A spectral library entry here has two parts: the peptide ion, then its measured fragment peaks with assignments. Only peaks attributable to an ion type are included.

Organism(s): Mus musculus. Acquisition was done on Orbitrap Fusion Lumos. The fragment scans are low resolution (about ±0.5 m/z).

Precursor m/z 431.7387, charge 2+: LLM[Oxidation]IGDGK
129.10 35 y1-H2O+
147.14 39 y1+
204.14 91 y2+
301.15 22 y3-H2O+
319.18 100 y3+
359.17 20 y4-NH3+
374.32 12 b3+
376.19 8 y4+
Certainty: very strong